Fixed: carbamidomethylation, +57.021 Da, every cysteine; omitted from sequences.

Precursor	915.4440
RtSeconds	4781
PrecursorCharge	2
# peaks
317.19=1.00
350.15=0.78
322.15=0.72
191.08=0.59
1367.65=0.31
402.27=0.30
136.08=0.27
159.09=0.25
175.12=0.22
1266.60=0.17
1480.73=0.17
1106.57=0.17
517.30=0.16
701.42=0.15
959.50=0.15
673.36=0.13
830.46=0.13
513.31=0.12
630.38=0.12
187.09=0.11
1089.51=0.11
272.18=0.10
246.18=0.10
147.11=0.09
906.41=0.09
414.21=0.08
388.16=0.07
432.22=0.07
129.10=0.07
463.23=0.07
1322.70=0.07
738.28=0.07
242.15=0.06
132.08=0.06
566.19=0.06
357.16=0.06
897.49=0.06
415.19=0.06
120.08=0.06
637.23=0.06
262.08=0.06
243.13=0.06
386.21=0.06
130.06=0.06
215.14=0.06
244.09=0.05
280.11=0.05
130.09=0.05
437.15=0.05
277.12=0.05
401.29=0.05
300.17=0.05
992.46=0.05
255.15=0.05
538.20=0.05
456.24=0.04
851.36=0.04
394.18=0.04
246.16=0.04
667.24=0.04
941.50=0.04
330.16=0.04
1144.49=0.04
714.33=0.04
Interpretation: YWLTCFEEALDGVVK
Chance of being right: 99%
Mods: only the fixed ones | Formula: C85H124N18O25S | Intensity explained: 56% | Bond coverage: 12 of 14 | Taxon: Homo sapiens | Precursor neutral mass: 1828.873 Da | Residues the ladder does not order: Y1-W2, G12-V13
Fragment annotation:
imm(F): 120.08
y1-H2O: 129.10
y1-NH3: 130.09
imm(Y): 136.08
y1: 147.11
imm(W): 159.09
internal-LT: 215.14
y2: 246.18
internal-TC: 262.08
internal-WL-CO: 272.18
internal-FE: 277.12
internal-WL: 300.17
a2: 322.15
b2: 350.15
y4: 402.27
internal-CFE: 437.15
b3: 463.23
y5: 517.30
internal-TCFE: 538.20
internal-CFEE: 566.19
y6: 630.38
y7: 701.42
y8: 830.46
y9-H2O: 941.50
y9: 959.50
y10: 1106.57
y11: 1266.60
y12: 1367.65
y13: 1480.73

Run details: The sample was taken from Homo sapiens. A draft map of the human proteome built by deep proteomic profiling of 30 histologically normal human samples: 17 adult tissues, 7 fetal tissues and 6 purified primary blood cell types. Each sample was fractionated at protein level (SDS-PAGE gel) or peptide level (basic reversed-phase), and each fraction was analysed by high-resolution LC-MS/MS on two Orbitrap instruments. Sample details: clinical group: histologically normal; time: adult; material: CD4+ T cells; extract: basic reversed-phase peptide fractionation; method: basic reversed-phase fractionation, LTQ Orbitrap Elite; fraction: 01. The peptides come from proteins digested with trypsin. Precursors were fragmented using HCD.